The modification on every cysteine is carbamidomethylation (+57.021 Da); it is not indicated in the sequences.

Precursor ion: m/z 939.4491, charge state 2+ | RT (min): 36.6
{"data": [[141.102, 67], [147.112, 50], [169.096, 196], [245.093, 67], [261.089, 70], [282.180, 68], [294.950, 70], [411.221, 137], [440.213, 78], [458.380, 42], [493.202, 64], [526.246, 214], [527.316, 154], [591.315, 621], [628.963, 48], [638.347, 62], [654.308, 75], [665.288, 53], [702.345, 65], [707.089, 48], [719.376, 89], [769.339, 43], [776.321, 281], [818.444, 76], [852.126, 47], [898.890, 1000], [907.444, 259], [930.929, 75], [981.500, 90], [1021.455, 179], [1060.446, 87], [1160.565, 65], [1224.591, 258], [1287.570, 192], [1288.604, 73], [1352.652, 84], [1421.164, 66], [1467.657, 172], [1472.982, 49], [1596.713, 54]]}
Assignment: PAIEDQGGEYVQPM[Oxidation]LSK
Chance of being right: 0.99
Formula: C81H128N20O29S
Theoretical neutral mass: 1876.8877 Da
Precursor error: -2.1 ppm
Neutral mass: 1876.884 Da
Interpreted peaks: y(1) at 147.11, y(5) at 591.32, y(6) at 719.38, y(7) at 818.44, y(8) at 981.50, y(11) at 1224.59, y(12) at 1352.65, y(13) at 1467.66, y(14) at 1596.71, b(2) at 169.10, b(3) at 282.18, b(4) at 411.22, b(5) at 526.25, b(6) at 654.31, b(10) at 1060.45, b(12) at 1287.57, y(5)-64 at 527.32, y(6)-17 at 702.35, a(2) at 141.10, precursor-64^2 at 907.44, precursor-17^2 at 930.93, internal PM[Oxidation] at 245.09

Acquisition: The sample was sourced from Homo sapiens. How were the ions fragmented? By HCD.